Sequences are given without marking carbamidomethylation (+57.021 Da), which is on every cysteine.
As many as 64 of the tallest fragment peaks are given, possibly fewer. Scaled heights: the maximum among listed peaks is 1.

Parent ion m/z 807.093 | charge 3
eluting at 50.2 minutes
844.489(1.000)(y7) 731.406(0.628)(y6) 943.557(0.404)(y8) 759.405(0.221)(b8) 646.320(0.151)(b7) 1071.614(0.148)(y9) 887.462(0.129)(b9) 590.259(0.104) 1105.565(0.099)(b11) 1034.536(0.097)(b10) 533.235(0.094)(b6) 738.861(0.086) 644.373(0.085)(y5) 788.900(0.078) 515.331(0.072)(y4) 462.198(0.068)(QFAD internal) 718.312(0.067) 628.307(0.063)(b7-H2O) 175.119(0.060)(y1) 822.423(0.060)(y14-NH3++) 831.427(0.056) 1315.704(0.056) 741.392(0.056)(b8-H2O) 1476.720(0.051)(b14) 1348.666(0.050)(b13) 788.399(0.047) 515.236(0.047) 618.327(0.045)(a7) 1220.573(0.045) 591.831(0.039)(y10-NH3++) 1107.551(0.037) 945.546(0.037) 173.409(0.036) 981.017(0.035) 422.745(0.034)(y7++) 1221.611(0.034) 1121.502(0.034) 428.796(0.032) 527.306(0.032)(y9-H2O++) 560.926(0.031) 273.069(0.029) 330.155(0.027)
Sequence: AGGPSYLIQFADQQVISENLLR, 99%
Chemical formula: C108H171N29O34; Calculated mass: 2418.2543 Da; Bond coverage: 13 of 21; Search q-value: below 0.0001; Protein: L-glutamate gamma-semialdehyde dehydrogenase (rocA2, A0A0D8FUP3); Precursor neutral mass: 2418.257 Da; Order not shown by the fragments: A1-Y6, D12-Q13, N19-L21

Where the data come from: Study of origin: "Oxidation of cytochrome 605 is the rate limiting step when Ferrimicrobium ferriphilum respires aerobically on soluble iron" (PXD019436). The sample derives from Ferrimicrobium acidiphilum DSM 19497. The digestion used trypsin. Instrument used: Orbitrap Fusion. Fragmentation used: HCD.